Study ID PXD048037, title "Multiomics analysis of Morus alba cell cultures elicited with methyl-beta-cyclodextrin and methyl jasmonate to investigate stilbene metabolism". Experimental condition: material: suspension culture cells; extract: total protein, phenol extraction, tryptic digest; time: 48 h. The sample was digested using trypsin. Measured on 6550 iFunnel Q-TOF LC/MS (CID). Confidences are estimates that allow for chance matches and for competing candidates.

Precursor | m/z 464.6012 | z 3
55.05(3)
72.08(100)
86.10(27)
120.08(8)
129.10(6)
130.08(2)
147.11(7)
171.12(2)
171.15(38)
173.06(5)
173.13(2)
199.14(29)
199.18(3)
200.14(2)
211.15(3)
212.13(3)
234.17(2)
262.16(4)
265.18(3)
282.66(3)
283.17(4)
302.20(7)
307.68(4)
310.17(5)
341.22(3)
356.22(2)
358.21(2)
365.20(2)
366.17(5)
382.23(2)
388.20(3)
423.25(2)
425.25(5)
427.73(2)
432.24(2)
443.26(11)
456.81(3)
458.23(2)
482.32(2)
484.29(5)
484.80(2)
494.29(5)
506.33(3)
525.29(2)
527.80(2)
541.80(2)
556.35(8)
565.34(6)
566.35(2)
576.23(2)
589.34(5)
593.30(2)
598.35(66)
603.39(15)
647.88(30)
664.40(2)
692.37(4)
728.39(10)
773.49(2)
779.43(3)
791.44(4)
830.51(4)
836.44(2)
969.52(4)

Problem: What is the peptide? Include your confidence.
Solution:
- KGGLSIGDVAAIYK (confident, 99%)

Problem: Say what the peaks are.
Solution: immonium V at 72.08 | immonium L/I at 86.10 | y1-H2O at 129.10 | y1-NH3 at 130.08 | y1 at 147.11 | internal GD at 173.06 | y3^2 at 212.13 | y5^2 at 283.17 | y2 at 310.17 | b4 at 356.22 | y3 at 423.25 | b5-H2O at 425.25 | b5 at 443.26 | y4 at 494.29 | b12^2 at 541.80 | b6 at 556.35 | y5 at 565.34 | y6 at 664.40 | b8 at 728.39 | y7 at 779.43 | y8 at 836.44 | b11 at 969.52

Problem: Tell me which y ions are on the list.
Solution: y1, y2, y3, y4, y5, y6, y7 and y8.

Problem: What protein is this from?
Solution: Mitochondrial outer membrane protein porin 2 (L484_009397, W9RIY9, Morus notabilis), residues 48 to 61.